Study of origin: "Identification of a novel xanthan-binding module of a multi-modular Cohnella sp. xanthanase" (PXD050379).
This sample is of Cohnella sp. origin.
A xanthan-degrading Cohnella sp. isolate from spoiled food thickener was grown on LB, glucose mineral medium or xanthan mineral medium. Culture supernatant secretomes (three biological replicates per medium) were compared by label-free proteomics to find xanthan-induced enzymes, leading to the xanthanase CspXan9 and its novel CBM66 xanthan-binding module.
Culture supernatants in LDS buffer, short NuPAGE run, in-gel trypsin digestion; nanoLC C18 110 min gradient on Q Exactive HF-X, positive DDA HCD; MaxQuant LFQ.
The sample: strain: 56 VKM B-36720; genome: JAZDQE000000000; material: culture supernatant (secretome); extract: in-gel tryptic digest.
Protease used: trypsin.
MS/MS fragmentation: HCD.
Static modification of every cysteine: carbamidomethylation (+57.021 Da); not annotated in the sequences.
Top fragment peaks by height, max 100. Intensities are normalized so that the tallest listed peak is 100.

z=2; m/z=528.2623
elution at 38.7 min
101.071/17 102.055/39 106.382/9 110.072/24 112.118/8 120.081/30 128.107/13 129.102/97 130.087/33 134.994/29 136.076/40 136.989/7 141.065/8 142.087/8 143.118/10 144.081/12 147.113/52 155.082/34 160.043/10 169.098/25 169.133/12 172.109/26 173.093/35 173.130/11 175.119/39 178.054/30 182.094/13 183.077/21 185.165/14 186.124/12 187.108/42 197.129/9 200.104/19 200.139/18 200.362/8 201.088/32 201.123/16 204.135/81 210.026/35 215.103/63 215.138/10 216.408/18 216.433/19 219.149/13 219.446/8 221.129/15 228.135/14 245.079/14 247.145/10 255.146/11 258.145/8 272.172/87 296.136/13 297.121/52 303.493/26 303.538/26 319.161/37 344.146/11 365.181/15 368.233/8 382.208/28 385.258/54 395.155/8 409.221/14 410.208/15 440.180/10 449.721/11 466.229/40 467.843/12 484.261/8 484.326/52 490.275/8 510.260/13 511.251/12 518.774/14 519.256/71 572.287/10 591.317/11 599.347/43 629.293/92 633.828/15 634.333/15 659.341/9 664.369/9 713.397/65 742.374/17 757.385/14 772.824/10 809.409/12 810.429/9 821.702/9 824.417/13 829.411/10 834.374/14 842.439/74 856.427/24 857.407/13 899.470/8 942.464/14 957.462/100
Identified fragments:
m/z 147.113: y1
m/z 204.135: y2
m/z 319.161: y3
m/z 466.229: y4
m/z 629.293: y5
m/z 742.374: y6
m/z 856.427: y7
m/z 200.104: b2
m/z 129.102: y1-H2O
m/z 130.087: y1-NH3
m/z 186.124: y2-H2O
m/z 187.108: y2-NH3
m/z 182.094: b2-H2O
m/z 183.077: b2-NH3
m/z 296.136: b3-H2O
m/z 297.121: b3-NH3
m/z 409.221: b4-H2O
m/z 410.208: b4-NH3
m/z 572.287: b5-H2O
m/z 834.374: b7-H2O
m/z 101.071: a1
m/z 172.109: a2
m/z 519.256: p-H2O++
m/z 120.081: imm(F)
m/z 136.076: imm(Y)
ID: QANIYFDGK, confident
Chemical formula: C48H70N12O15
Intensity explained: 36%
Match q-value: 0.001
From protein: Pyrimidine/purine nucleoside phosphorylase (ppnP, A0ABT6TK63)
Measured neutral mass: 1054.510 Da
Residues the ladder does not order: Q1-A2